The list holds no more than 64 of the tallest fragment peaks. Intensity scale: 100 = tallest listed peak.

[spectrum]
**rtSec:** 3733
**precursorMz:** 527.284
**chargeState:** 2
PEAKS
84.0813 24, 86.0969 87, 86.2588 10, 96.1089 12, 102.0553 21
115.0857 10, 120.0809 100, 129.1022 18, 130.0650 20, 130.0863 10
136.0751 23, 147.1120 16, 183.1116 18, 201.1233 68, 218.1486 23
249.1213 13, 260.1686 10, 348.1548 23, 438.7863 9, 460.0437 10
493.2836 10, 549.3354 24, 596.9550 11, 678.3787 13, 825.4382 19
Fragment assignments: y1 = 147.1120, y2 = 218.1486, y5 = 549.3354, y6 = 678.3787, y7 = 825.4382, y1-H2O = 129.1022, y1-NH3 = 130.0863, a1 = 102.0553, a2 = 201.1233, int. FEA = 348.1548, immonium K-NH3 = 84.0813, immonium L/I = 86.0969, immonium F = 120.0809
First choice: EVFEAFLAK (firm)
Elemental formula: C51H76N10O14 | Calculated monoisotopic mass: 1052.5542 Da | Cleavages seen: 5 of 8 | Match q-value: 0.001 | Source protein: Farnesyl pyrophosphate synthase (ASPBRDRAFT_192017, A0A1L9UVQ0) | Location: 332-340 | Taxon: Aspergillus brasiliensis | Order not shown by the fragments: E1-V2, A5-L7

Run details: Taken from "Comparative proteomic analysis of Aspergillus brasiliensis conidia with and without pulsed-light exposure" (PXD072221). Species sampled: Aspergillus brasiliensis CBS 101740. Enzymatic digestion was performed using trypsin. The mass spectrometer used for acquisition was Q Exactive HF.